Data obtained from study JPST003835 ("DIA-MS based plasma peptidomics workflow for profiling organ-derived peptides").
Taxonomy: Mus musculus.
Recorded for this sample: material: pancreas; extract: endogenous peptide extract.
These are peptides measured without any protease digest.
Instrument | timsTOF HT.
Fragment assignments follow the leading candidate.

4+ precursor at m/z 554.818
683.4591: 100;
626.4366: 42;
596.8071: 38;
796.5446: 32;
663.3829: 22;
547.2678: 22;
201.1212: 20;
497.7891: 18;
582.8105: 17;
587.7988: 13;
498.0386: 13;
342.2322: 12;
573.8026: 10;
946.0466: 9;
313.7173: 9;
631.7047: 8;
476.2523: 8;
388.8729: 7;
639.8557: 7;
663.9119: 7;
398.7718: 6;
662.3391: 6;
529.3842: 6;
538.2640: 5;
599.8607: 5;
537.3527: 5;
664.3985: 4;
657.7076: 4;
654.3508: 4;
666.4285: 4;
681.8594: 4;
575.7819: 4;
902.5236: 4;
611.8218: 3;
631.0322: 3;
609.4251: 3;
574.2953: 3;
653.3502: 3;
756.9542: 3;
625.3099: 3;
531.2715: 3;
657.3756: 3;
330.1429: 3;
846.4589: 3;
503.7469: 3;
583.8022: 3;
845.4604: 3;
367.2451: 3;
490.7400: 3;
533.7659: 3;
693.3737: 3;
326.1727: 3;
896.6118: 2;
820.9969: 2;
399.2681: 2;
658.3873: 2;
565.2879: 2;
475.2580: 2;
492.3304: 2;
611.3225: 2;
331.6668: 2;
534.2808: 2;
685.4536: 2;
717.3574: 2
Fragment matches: y4 at 529.3842; y5 at 626.4366; y5++ at 313.7173; y6 at 683.4591; y6++ at 342.2322; y7 at 796.5446; y7++ at 398.7718; y11++ at 599.8607; y12++ at 663.9119; y13++ at 756.9542; y14++ at 820.9969; y15++ at 902.5236; y16++ at 946.0466; y16+++ at 631.0322; y17+++ at 663.3829; y17++++ at 497.7891; b3 at 326.1727; y3-NH3 at 399.2681; y6-NH3 at 666.4285; a2 at 201.1212; internal PIR at 367.2451; internal PSYK at 476.2523; y17++++ isotope at 498.0386
Potential peptides:
#1 DIPSYKWKTDSVIGPIRLK [99%]
Elemental formula: C103H166N26O28
Share of listed intensity explained: 60%
From protein: CUB and zona pellucida-like domain-containing protein 1 (Cuzd1, P70412)
Protein positions: 523-541
Species: Mus musculus
Residues the ladder does not order: D1-I2, T9-V12, I16-K19